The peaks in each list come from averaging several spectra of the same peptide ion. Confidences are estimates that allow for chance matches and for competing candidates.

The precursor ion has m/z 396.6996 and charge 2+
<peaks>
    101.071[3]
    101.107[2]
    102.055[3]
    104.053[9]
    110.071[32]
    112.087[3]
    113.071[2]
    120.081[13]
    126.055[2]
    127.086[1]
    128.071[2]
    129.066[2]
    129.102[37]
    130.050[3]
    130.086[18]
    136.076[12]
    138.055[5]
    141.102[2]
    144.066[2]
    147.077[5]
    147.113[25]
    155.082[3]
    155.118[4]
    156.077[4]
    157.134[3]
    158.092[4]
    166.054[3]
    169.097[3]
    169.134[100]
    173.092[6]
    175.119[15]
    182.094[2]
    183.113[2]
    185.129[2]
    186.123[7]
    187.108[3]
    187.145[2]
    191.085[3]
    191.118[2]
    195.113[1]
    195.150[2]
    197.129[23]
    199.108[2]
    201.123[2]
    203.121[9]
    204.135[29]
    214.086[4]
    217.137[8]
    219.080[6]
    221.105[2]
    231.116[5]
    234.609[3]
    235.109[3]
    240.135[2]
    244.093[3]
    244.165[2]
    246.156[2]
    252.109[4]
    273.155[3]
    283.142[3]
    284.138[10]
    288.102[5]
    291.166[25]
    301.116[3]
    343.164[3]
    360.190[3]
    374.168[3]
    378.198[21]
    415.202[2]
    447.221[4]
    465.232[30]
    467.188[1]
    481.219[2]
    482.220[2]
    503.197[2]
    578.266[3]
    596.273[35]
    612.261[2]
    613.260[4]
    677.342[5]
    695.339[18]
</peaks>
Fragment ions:
ion	m/z
y1	147.113
y2	204.135
y3	291.166
y4	378.198
y5	465.232
y6	596.273
y7	695.339
b2	197.129
b4	415.202
y1-H2O	129.102
y1-NH3	130.086
y2-H2O	186.123
y2-NH3	187.108
y3-H2O	273.155
y4-H2O	360.190
y5-H2O	447.221
y6-H2O	578.266
a2	169.134
int. MS-CO	191.085
int. VM-CO	203.121
int. MS	219.080
int. VM	231.116
imm K	101.107
imm M	104.053
Sequence: PVMSSSGK
Estimated probability: 99%
Next best: n/a
Calculated monoisotopic mass: 791.3847 Da
Bond coverage: 7 of 7
Species: Escherichia coli

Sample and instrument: The sample material stems from Escherichia coli. Note that fragmentation was by HCD.